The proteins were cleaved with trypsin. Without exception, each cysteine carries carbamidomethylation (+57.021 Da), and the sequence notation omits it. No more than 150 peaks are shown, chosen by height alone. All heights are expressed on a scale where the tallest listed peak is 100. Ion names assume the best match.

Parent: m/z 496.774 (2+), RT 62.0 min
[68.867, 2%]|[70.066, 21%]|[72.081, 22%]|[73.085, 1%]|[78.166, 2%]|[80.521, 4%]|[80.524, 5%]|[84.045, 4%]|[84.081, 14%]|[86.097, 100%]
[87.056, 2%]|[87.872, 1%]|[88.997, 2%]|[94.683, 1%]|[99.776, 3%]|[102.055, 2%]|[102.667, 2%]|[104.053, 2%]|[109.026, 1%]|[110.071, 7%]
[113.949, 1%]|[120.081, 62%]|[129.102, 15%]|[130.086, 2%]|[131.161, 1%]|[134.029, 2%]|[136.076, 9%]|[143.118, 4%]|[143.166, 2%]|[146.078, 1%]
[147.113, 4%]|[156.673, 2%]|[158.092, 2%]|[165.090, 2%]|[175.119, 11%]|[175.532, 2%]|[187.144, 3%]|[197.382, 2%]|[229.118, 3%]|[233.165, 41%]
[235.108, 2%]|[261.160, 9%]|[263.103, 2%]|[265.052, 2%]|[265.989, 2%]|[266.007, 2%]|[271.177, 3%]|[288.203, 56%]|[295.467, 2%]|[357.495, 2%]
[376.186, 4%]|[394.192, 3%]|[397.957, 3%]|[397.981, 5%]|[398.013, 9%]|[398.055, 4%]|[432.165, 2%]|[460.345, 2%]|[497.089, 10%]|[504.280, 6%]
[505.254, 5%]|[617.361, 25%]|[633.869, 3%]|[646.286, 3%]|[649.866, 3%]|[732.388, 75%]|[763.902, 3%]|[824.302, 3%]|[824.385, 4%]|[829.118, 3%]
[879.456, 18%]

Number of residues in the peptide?
The peptide has 8 residues.

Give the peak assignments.
175.119: y1 | 288.203: y2 | 504.280: y4 | 617.361: y5 | 732.388: y6 | 879.456: y7 | 261.160: b2 | 376.186: b3 | 158.092: y1-NH3 | 271.177: y2-NH3 | 233.165: a2 | 229.118: int. DL | 235.108: int. FD-CO | 263.103: int. FD | 86.097: Imm-L/I | 120.081: Imm-F

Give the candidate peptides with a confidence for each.
LFDLTDLR - 0.99